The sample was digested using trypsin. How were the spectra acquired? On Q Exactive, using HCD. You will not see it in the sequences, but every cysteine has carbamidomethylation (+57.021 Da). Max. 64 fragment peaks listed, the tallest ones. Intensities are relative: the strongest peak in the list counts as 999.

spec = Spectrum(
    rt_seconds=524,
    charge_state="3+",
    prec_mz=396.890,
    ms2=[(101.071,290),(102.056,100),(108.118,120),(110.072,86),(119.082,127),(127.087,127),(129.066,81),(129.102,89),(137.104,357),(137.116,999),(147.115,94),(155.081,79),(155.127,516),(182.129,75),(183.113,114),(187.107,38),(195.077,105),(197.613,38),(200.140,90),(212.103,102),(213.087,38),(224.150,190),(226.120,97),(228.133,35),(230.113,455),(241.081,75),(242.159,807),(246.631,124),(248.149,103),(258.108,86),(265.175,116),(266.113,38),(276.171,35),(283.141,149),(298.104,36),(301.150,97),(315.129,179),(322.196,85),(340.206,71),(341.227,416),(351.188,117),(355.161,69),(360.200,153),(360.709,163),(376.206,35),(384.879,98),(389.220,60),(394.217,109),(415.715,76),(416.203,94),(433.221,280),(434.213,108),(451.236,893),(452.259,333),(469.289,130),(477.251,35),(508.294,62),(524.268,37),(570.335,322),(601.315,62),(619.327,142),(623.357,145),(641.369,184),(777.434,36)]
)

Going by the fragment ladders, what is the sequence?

The precursor has m/z 396.890 and charge 3+, which gives a neutral mass of 1187.648 Da.

Stepping through the y ions from the C-terminus, beginning from water plus a proton (19.018):
y1 155.127: +136.109 = K(+8.01)
y2 242.159: +87.032 = S
y3 341.227: +99.068 = V
y4 469.289: +128.062 = Q
y5 570.335: +101.046 = T
y6 641.369: +71.034 = A
Gap from the last y ion to MH+: 547.29 = a gap, not read here

Reading the b ions from the N-terminus, with a proton (1.007) as the start:
b ion 265.175: +264.168 = a gap, not read here
b ion 394.217: +129.042 = E
b ion 451.236: +57.019 = G
b ion 619.327: +168.091 = a gap that may be A + P (this step gives no order)

The complement of y 641.369 lies 97.06 from b 451.236: P

Together the steps give [gap 264.168]EGPATQVSK[Label:13C(6)15N(2)], with each open stretch written as its mass.

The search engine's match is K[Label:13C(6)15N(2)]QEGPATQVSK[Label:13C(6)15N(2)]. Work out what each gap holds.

- K[Label:13C(6)15N(2)]Q: calculated 264.168, observed 264.168
Whole peptide: calculated 1187.648 Da, measured 1187.648.

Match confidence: 0.99
Fragment annotation:
  155.127 y1
  242.159 y2
  341.227 y3
  469.289 y4
  570.335 y5
  641.369 y6
  265.175 b2
  394.217 b3
  197.613 b3(2+)
  451.236 b4
  226.120 b4(2+)
  619.327 b6
  137.116 y1-H2O
  224.150 y2-H2O
  452.259 y4-NH3
  623.357 y6-H2O
  360.709 y7-H2O(2+)
  777.434 y8-H2O
  389.220 y8-H2O(2+)
  248.149 b2-NH3
  376.206 b3-H2O
  434.213 b4-NH3
  601.315 b6-H2O
  415.715 b8-H2O(2+)
  416.203 b8-NH3(2+)
  127.087 int. GP-CO
  155.081 int. GP
  187.107 int. VS
  200.140 int. QV-CO
  212.103 int. TQ-H2O
  228.133 int. QV
  230.113 int. TQ
  258.108 int. QE
  283.141 int. ATQ-H2O
  301.150 int. ATQ
  315.129 int. QEG
  355.161 int. EGPA
  101.071 Q immonium
  102.056 E immonium